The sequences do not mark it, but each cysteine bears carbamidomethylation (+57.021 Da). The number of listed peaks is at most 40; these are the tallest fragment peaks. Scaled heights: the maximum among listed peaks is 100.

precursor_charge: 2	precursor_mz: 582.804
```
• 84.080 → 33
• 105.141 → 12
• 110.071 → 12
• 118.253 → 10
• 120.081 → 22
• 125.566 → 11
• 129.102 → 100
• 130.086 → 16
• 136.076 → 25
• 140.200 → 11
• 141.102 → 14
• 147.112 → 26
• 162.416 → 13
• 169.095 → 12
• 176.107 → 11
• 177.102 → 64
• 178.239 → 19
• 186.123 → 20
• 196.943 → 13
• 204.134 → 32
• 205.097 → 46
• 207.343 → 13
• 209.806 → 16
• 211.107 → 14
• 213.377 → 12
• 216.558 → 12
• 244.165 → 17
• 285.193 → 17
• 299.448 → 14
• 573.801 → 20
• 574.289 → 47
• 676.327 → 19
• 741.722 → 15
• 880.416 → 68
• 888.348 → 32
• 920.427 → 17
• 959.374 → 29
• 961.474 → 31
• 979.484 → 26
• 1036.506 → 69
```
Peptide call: KGVGFTQNEGK, 99%
Calculated monoisotopic mass: 1163.5935 Da
Intensity explained: 66%
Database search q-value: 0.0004
Ion assignments: y(1)-H2O+ = 129.102 | y(10)+ = 1036.506 | y(8)+ = 880.416 | GF-CO internal = 177.102 | p-NH3++ = 574.289 | GF internal = 205.097 | imm K-NH3 = 84.080 | y(2)+ = 204.134 | b(9)+ = 961.474 | y(9)+ = 979.484 | y(1)+ = 147.112 | imm F = 120.081 | b(2)+ = 186.123 | p-H2O++ = 573.801 | y(6)+ = 676.327 | b(3)+ = 285.193 | y(1)-NH3+ = 130.086 | b(2)-NH3+ = 169.095

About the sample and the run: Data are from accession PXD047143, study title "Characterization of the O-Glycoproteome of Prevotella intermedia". The biological source of the sample is Prevotella intermedia ATCC 25611 = DSM 20706. Experimental condition: strain: ATCC 25611. The enzyme used for digestion was trypsin. Mass spectrometer Orbitrap Fusion Lumos, fragmentation HCD.